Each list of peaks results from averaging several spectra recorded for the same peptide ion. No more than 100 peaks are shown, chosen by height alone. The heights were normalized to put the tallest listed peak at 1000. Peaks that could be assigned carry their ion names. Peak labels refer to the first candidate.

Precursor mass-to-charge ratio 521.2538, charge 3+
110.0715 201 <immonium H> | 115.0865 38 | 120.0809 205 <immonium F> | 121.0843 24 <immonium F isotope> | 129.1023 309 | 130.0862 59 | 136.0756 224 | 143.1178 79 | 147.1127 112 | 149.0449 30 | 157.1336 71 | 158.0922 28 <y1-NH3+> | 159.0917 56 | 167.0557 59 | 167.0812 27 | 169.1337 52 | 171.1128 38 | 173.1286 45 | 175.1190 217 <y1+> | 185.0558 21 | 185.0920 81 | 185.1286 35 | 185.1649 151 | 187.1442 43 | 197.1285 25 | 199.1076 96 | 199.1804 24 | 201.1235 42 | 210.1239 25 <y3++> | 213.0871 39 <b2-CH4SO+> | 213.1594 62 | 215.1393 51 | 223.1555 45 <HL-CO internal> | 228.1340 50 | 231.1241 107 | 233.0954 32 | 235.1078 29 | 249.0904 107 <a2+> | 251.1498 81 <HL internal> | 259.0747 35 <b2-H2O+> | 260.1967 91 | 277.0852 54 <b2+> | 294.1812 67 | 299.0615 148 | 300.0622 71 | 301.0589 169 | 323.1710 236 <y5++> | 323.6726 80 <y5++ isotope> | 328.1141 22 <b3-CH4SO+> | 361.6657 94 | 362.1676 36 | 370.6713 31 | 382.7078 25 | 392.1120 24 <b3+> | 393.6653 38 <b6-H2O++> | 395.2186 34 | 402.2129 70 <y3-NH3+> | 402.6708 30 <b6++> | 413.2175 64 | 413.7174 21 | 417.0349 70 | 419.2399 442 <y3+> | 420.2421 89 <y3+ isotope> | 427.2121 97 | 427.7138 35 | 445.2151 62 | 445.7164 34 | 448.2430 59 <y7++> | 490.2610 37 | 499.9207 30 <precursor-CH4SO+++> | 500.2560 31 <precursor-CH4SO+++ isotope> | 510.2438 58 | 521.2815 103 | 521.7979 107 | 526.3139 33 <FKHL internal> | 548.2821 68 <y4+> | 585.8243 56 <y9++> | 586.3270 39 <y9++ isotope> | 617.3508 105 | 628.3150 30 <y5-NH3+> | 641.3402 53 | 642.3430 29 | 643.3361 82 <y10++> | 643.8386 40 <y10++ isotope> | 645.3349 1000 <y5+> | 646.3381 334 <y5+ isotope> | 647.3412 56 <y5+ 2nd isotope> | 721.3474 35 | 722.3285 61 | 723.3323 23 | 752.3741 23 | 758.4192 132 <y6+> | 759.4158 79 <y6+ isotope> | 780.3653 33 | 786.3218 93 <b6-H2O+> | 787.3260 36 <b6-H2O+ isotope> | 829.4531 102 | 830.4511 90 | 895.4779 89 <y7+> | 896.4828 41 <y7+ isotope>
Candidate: M[Oxidation]EN[Deamidated]FKHLPEPFR, high
Mods: oxidation on M1 and deamidation on N3
Elemental formula: C71H104N18O20S
Intensity explained: 52%
Backbone bonds with an ion: 8 of 11
Protein's organism: Escherichia coli
Order taken from the database: M1-E2, F4-K5, P10-F11

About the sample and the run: Material from Escherichia coli was analysed. The fragmentation method was HCD.